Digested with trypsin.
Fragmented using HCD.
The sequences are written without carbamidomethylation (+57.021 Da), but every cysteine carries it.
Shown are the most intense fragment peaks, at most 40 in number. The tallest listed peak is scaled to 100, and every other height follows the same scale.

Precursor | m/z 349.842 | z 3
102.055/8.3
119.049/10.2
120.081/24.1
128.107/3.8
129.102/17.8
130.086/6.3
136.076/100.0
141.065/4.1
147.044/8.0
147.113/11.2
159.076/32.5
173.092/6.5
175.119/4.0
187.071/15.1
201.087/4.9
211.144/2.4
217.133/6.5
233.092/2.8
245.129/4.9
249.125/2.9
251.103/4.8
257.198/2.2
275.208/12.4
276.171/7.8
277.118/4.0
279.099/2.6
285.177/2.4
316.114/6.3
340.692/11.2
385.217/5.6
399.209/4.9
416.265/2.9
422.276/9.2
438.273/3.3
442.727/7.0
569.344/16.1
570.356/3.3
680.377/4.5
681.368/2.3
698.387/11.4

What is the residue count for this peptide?
Its length is 8 residues.

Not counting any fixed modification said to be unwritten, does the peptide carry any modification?
Modifications to report: none.

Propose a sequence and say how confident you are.
YDAEFFKK
Conf.: 0.99

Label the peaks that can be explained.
{"y1": 147.113, "y2": 275.208, "y3": 422.276, "y4": 569.344, "y4^2+": 285.177, "y5": 698.387, "y6^2+": 385.217, "y7^2+": 442.727, "b2": 279.099, "y1-H2O": 129.102, "y1-NH3": 130.086, "y2-H2O": 257.198, "y5-H2O": 680.377, "y5-NH3": 681.368, "y5-H2O^2+": 340.692, "a2": 251.103, "int(DA-CO)": 159.076, "int(AE-CO)": 173.092, "int(DA)": 187.071, "int(AE)": 201.087, "int(EF-CO)": 249.125, "int(FK)": 276.171, "int(EF)": 277.118, "int(DAE)": 316.114, "imm. E": 102.055, "imm. F": 120.081, "imm. Y": 136.076}

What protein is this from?
NBAS subunit of NRZ tethering complex (NBAS, A2RRP1), residues 712 to 719.

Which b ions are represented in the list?
b2.

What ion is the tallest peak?
The ion at m/z 136.076 is imm. Y, corresponding to the immonium ion of tyrosine.

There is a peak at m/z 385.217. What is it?
m/z 385.217 corresponds to y6^2+, i.e. the last 6 residues (AEFFKK), charge 2+.